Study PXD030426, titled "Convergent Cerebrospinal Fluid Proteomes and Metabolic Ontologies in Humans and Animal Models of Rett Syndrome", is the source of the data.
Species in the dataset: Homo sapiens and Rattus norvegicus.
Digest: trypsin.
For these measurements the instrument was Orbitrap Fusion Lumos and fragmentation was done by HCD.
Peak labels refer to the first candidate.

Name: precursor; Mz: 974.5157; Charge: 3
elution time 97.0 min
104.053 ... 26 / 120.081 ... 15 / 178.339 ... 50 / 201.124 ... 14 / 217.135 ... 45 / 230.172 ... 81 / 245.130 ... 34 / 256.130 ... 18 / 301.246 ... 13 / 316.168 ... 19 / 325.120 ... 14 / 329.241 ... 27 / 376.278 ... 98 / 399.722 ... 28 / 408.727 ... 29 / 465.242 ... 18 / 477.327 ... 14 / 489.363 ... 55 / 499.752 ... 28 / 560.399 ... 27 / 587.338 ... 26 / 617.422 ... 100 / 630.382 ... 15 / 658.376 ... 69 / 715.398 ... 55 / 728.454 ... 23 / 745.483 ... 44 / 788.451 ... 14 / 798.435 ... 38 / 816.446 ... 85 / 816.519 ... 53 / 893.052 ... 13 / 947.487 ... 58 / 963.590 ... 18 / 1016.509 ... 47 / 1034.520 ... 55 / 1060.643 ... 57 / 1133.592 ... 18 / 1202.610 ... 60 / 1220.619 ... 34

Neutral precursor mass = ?
2920.525 Da, the result of (m/z minus 1.00728) times 3.

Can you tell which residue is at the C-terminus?
Lysine, written K.

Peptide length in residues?
Residue count: 25.

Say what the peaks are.
y1 +K(tmt) at 376.278, y2 +L at 489.363, y3 +A at 560.399, y4 +G at 617.422, y5 +Q at 745.483, y6 +A at 816.519, y7 +F at 963.590, y8 +P at 1060.643, b1 +(tmt)-V at 329.241, b4 +SNG at 587.338, b5 +A at 658.376, b6 +G at 715.398, b7 +T at 816.446, b8 +M at 947.487, b9 +S at 1034.520, b10 +V at 1133.592, b11 +S at 1220.619, y5-NH3 at 728.454, b7-H2O at 798.435, b9-H2O at 1016.509, b11-H2O at 1202.610, a1 at 301.246, a5 at 630.382, a7 at 788.451, internal SL at 201.124, internal PF-CO at 217.135, internal PF at 245.130, internal PFA at 316.168, imm(M) at 104.053, imm(F) at 120.081, intact tag at 230.172

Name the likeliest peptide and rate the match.
(tmt)-VSNGAGTMSVSLVADENPFAQGALK(tmt) (99%)

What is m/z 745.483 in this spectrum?
m/z 745.483 is labelled y5, which refers to the last 5 residues (QGALK), charge 1+.